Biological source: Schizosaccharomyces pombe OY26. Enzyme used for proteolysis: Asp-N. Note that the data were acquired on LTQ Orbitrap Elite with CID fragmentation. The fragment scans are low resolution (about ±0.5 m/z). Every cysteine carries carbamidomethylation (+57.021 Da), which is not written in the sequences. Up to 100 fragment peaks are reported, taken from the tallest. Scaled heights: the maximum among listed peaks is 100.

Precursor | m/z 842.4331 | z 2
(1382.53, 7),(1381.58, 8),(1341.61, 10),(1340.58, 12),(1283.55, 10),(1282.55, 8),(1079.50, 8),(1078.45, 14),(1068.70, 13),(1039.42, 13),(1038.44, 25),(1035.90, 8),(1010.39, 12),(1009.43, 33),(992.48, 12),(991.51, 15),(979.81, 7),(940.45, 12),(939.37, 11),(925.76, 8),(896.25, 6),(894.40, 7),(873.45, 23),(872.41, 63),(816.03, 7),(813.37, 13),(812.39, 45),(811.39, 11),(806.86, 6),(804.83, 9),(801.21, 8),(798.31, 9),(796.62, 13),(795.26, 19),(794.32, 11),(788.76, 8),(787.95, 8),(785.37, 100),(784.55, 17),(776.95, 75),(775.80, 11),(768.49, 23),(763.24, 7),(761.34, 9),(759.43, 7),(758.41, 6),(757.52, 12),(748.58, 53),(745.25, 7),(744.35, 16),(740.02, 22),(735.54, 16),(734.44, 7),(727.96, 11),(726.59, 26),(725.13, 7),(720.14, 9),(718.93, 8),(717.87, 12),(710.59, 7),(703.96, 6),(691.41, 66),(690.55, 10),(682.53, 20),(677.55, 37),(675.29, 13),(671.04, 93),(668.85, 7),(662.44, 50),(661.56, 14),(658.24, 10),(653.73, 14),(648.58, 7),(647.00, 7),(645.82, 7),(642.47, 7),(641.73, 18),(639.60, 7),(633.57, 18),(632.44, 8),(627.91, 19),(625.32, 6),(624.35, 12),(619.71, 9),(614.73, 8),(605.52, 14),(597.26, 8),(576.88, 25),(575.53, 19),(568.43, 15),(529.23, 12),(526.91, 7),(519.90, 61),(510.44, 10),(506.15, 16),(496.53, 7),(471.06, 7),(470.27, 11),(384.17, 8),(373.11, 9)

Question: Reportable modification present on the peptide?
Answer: No, none.

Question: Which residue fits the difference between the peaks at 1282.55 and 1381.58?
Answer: The two peaks differ by 99.03; this matches valine (V), residue mass 99.07.

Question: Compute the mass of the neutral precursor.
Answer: Take the m/z, subtract 1.00728, multiply what remains by 2, and you get 1682.852 Da.

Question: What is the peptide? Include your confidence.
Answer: DVEPFRKHCLVNGL (confident, 99%)

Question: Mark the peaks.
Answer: y6 (675.29), y7 +H (812.39), y8 +K (940.45), y11 +PFR (1340.58), y11++ (671.04), y12++ +E (735.54), y13++ +V (785.37), b6 (744.35), b7 +K (872.41), b8 +H (1009.43), b10 +CL (1282.55), b11 +V (1381.58), b11++ (691.41), b12++ +N (748.58), b13++ +G (776.95), y4-H2O (384.17), y6-NH3 (658.24), b8-H2O (991.51), b6 iso1 (745.25), y7 iso1 (813.37), b7 iso1 (873.45), b8 iso1 (1010.39), y11 iso1 (1341.61), b11 iso1 (1382.53)

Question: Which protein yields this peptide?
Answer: 3-isopropylmalate dehydratase (leu2, O14289), residues 694 to 707.

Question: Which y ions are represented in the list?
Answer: y6, y7, y8, y11, y12 and y13.